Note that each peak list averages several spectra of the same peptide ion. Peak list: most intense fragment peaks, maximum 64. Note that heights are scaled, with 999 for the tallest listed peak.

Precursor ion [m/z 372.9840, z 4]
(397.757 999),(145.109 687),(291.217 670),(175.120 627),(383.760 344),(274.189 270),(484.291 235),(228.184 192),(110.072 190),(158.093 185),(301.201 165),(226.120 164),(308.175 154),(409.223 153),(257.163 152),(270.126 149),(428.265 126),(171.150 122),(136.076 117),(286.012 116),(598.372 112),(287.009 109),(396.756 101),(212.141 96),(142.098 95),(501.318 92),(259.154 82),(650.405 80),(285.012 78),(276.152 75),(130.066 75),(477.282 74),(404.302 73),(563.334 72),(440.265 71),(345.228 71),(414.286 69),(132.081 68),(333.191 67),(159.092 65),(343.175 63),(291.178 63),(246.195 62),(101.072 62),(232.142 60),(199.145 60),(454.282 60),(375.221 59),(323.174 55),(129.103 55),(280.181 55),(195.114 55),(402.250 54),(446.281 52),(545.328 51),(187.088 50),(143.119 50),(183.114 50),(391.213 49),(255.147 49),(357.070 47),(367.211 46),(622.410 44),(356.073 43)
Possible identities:
1. [iTRAQ4plex]-YTIK[iTRAQ4plex]PPQVVR | 0.99
Elemental formula: C64[13C]6H117N17[15N]2O16; Share of listed intensity explained: 47%; Order taken from the database: I3-K4, Q7-V8
Annotated peaks:
101.072: Imm-Q
136.076: Imm-Y
145.109: whole tag
158.093: y1-NH3+
175.120: y1+
257.163: y2-NH3+
274.189: y2+
280.181: a1+
291.178: y5-NH3++
308.175: b1+
323.174: internal-PPQ
391.213: b2-H2O+
397.757: b4++
409.223: b2+
446.281: b5++
484.291: y4-NH3+
501.318: y4+
598.372: y5+

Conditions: The material is from Plasmodium falciparum. How were the ions fragmented? By HCD.